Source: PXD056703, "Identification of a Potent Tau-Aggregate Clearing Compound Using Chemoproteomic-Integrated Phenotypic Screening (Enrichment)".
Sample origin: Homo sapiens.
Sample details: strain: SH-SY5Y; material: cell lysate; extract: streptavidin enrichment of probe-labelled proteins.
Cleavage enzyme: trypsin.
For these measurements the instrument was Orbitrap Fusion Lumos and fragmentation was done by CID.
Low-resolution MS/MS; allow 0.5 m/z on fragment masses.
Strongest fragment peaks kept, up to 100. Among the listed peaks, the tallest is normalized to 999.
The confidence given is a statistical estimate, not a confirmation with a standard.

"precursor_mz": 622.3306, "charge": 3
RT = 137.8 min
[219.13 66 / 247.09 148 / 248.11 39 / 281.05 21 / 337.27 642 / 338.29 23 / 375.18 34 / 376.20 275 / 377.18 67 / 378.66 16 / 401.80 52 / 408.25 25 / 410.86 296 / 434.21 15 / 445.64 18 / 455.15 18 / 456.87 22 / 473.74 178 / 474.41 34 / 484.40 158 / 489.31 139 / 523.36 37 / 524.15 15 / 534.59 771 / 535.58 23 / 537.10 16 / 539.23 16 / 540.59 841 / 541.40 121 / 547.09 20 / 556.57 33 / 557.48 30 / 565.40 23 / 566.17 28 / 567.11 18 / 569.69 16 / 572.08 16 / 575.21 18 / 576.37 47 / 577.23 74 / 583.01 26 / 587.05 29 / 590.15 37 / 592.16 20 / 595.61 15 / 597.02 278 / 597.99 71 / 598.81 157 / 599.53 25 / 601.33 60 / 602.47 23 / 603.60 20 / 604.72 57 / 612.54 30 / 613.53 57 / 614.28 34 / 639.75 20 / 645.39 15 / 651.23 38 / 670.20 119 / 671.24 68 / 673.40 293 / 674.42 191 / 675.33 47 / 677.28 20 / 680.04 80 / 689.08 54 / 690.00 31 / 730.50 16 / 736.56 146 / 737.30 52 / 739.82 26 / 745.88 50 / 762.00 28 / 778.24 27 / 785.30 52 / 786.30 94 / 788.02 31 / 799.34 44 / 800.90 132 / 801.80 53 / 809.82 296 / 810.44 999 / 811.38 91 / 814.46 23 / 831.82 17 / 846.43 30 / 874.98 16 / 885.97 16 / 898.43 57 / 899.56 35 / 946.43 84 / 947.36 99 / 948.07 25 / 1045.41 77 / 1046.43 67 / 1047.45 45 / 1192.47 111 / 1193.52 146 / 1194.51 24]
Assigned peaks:
* 219.13 = a2+
* 247.09 = b2+
* 337.27 = y4++
* 376.20 = y1+
* 377.18 = y1+ isotope
* 410.86 = y5++
* 484.40 = y6++
* 489.31 = y2+
* 540.59 = y7++
* 576.37 = y3+
* 597.02 = b9++
* 598.81 = y8++
* 670.20 = b5+
* 671.24 = b5+ isotope
* 673.40 = y4+
* 736.56 = b12-H2O++
* 785.30 = b6+
* 800.90 = y11-H2O++
* 809.82 = y11++
* 898.43 = b7+
* 899.56 = b7+ isotope
* 1045.41 = b8+
* 1192.47 = b9+
Peptide call: FVPYYDLFM(ox)PSLK(tmt) - 80% / FVPYYDIFM(ox)PSLK(tmt) - 20%
I/L variants: identical fragment masses.
Precursor neutral mass: 1863.970 Da